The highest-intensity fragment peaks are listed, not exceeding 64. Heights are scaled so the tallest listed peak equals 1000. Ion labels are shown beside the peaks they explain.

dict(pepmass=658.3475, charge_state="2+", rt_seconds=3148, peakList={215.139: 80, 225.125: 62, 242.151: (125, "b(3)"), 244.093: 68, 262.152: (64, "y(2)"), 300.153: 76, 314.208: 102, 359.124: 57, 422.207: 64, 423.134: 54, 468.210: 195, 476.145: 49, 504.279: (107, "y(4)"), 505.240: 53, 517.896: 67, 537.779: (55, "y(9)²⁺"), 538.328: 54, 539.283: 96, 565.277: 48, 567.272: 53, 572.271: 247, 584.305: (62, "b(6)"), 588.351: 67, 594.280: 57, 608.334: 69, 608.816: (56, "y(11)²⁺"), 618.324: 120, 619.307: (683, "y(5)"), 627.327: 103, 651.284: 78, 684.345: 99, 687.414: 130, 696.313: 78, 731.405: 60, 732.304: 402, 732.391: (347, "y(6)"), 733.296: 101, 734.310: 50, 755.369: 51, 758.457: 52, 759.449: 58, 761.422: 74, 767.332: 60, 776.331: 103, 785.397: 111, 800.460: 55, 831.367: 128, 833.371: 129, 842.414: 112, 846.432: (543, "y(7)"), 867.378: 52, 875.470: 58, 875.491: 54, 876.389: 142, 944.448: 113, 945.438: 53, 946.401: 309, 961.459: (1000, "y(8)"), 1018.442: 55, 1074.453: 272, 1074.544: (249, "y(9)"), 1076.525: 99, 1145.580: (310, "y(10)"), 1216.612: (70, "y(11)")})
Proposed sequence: VAALDNIDELSR
Confidence: 99%
Molecular formula: C55H94N16O21
Explained intensity: 42%
Backbone bonds with an ion: 9 of 11
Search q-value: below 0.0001
Residues whose order the peaks leave open: E9-L10, S11-R12
Probable second peptide in the scan: ELGADVC[+57.0215]FDYK/2 at m/z 658.80, with y(4) 572.271, y(5) 732.304, y(6) 831.367, y(7) 946.401, y(9) 1074.453

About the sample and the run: The material is from Adineta vaga. Sample details: material: whole animal soluble protein extract. The digesting enzyme was trypsin. These spectra were measured on timsTOF Pro.